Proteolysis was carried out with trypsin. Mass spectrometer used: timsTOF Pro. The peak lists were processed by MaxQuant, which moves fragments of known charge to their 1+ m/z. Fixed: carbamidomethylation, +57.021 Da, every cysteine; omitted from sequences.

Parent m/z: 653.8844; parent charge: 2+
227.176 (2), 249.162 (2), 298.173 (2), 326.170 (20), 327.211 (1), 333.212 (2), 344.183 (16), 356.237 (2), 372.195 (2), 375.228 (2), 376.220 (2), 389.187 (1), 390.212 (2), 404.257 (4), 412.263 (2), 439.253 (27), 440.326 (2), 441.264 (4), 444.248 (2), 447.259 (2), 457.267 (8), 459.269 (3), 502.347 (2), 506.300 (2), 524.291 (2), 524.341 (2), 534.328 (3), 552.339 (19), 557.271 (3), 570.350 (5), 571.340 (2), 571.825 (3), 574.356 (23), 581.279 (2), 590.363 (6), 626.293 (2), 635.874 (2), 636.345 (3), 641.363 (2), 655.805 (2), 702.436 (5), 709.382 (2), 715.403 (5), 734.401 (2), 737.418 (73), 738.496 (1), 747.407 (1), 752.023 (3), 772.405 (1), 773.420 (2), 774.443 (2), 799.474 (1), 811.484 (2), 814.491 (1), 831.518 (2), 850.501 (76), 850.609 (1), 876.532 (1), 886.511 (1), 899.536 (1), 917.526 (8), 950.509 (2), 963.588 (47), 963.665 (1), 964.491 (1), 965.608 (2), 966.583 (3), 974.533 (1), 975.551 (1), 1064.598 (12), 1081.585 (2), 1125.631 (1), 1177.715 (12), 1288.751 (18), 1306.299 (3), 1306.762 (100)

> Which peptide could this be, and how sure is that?
EK[+86.0368]LLYGLASVK - fairly confident

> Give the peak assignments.
227.176 LL internal
326.170 b2-H2O+
333.212 y3+
344.183 b2+
404.257 y4+
439.253 b3-H2O+
447.259 LLYG internal
457.267 b3+
552.339 b4-H2O+
570.350 b4+
571.825 b10-H2O++
574.356 y6+
715.403 b5-H2O+
737.418 y7+
773.420 b6-NH3+
850.501 y8+
963.588 y9+
1177.715 y10+
1306.762 precursor+